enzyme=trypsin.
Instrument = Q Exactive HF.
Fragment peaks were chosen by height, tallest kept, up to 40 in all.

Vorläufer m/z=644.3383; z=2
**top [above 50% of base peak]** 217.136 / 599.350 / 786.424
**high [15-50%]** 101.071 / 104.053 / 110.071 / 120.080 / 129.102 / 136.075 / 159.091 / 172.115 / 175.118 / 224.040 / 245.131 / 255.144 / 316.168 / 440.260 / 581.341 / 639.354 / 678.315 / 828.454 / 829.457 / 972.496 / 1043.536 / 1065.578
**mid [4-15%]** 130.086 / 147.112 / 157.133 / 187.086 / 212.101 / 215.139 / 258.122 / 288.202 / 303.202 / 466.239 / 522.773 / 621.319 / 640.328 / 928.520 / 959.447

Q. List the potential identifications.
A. MLAWFAQHGVK, very strong

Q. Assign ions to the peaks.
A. 101.071 [Q immonium], 104.053 [M immonium], 110.071 [H immonium], 120.080 [F immonium], 129.102 [y1-H2O], 130.086 [y1-NH3], 147.112 [y1], 159.091 [W immonium], 217.136 [a2], 245.131 [b2], 258.122 [int AW], 303.202 [y3], 316.168 [b3], 440.260 [y4], 639.354 [y6], 786.424 [y7], 972.496 [y8], 1043.536 [y9]

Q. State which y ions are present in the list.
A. y1, y3, y4, y6, y7, y8 and y9.

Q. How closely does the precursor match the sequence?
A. With a calculated m/z of 644.3370, the error comes to +2.1 ppm.